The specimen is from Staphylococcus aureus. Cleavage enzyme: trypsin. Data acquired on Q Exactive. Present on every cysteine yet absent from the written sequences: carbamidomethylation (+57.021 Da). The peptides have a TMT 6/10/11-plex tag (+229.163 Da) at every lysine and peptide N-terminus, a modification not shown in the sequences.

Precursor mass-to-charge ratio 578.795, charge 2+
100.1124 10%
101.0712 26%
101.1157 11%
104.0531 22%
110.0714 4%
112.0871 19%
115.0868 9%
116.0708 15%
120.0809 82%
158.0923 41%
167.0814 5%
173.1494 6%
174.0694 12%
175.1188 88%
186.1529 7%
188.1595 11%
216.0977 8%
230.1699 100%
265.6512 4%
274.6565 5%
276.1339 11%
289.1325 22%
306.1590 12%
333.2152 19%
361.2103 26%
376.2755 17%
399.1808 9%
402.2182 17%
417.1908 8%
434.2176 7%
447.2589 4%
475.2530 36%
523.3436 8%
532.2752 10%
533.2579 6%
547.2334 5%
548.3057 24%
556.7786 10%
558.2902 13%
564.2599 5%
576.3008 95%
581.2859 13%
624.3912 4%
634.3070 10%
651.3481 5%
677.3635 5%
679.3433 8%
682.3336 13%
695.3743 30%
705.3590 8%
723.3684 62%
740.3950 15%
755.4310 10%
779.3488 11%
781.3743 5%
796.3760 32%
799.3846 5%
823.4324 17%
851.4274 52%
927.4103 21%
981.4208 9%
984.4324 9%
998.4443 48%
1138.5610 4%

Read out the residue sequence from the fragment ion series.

The neutral mass is 1155.575 Da for the 2+ precursor at m/z 578.795.

The y-ion series, read from the C-terminus, with a start of 19.018 (water plus a proton):
y1 175.1188: +156.1010 = R
y2 306.1590: +131.0402 = M
y3 434.2176: +128.0586 = Q
y4 581.2859: +147.0683 = F
y5 682.3336: +101.0477 = T
y6 796.3760: +114.0424 = N
MH+ exceeds the last y ion by 360.21, corresponding to M with the terminal +229.16

b-ion ladder, read starting at the N-terminus, from a single proton (1.007):
b1 361.2103: +360.2030 = M with the terminal +229.16
b2 475.2530: +114.0427 = N
b3 576.3008: +101.0478 = T
b4 723.3684: +147.0676 = F
b5 851.4274: +128.0590 = Q
End of the b ladder to MH+ - H2O: 287.14 = possibly M + R, or T + W (order not shown)

For the matched peptide, MNTFQMR, the calculated mass is 1155.573 Da.

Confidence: very strong
Fragment ions: 175.1188 (y1); 306.1590 (y2); 434.2176 (y3); 581.2859 (y4); 682.3336 (y5); 796.3760 (y6); 361.2103 (b1); 475.2530 (b2); 576.3008 (b3); 723.3684 (b4); 851.4274 (b5); 158.0923 (y1-NH3); 289.1325 (y2-NH3); 417.1908 (y3-NH3); 564.2599 (y4-NH3); 779.3488 (y6-NH3); 558.2902 (b3-H2O); 705.3590 (b4-H2O); 333.2152 (a1); 447.2589 (a2); 548.3057 (a3); 695.3743 (a4); 823.4324 (a5); 216.0977 (NT internal); 276.1339 (FQ internal); 101.0712 (Imm-Q); 104.0531 (Imm-M); 112.0871 (Imm-R-NH3); 120.0809 (Imm-F); 230.1699 (whole tag)